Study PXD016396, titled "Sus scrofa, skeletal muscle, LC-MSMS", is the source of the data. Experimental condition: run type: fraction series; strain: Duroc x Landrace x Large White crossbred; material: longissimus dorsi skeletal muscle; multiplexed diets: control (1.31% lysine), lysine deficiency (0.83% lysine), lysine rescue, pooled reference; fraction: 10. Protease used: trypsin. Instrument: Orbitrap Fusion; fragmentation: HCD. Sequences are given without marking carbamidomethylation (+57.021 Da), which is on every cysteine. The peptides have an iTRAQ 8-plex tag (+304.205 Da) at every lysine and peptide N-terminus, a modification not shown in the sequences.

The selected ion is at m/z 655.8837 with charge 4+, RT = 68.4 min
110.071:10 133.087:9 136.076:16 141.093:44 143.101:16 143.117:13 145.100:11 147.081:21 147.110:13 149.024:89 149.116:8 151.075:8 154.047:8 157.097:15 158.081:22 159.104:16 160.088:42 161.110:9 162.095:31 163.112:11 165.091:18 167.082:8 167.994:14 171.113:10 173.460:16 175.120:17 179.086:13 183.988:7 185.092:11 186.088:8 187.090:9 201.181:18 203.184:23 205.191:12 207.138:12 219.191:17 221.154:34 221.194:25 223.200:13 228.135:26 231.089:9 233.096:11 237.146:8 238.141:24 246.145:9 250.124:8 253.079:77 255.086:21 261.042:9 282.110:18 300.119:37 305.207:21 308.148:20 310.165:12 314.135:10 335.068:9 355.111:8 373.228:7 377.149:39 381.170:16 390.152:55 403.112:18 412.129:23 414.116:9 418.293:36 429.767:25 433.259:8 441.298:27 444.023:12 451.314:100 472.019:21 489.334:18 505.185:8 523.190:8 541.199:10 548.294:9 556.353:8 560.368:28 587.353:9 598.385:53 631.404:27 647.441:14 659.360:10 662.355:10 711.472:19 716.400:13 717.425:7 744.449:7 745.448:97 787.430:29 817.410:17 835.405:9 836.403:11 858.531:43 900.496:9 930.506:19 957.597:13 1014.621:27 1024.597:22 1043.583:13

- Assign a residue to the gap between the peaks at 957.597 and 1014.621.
  Peak-to-peak difference 57.024; matches glycine (G), residue mass 57.021.

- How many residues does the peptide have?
  20 residues.

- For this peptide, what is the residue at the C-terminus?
  Lysine, written K.

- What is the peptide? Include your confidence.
  IAAANLVGIGLPSDPSELFK
Confidence: 0.99

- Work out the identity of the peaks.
  451.31 y1 +K, 598.39 y2 +F, 711.47 y3 +L, 1024.60 y6 +PSE, 662.36 y9 2+ +PSD, 418.29 b1 +I, 489.33 b2 +A, 560.37 b3 +A, 631.40 b4 +A, 745.45 b5 +N, 858.53 b6 +L, 957.60 b7 +V, 1014.62 b8 +G, 228.14 internal GIG, 300.12 internal PSD, 314.14 internal PSE

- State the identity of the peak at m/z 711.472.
  The signal at m/z 711.472 is annotated y3: the last 3 residues (LFK), charge 1+.

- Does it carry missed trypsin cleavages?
  No.

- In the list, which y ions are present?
  y1, y2, y3, y6 and y9.